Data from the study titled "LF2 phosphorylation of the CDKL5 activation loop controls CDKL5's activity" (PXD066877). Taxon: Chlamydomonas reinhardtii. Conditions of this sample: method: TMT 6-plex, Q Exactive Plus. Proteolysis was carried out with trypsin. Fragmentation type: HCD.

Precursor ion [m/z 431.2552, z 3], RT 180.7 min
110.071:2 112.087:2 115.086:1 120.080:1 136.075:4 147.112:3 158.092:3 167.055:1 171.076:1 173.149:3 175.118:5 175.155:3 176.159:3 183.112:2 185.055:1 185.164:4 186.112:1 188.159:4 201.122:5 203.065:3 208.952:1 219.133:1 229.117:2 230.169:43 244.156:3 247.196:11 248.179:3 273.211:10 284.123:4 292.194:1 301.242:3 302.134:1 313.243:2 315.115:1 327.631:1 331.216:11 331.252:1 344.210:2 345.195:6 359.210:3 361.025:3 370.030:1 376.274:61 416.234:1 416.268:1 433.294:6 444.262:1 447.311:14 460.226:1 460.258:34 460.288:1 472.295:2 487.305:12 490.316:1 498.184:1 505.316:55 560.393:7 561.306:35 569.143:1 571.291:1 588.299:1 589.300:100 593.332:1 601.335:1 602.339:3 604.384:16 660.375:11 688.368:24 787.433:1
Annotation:
y1: 376.274
y2: 505.316
y3: 604.384
b1: 331.216
b2: 460.258
b3: 589.300
b4: 688.368
b5: 787.433
y2-H2O: 487.305
y2-H2O++: 244.156
b3-H2O: 571.291
a3: 561.306
a4: 660.375
int(EV-CO): 201.122
int(EV): 229.117
tag ion: 230.169
Interpretation: [TMT6plex]-TEEVVEK[TMT6plex]
Match probability: 0.95
Chemical formula: C51[13C]8H100N10[15N]2O19 | Stretches of unproven order: none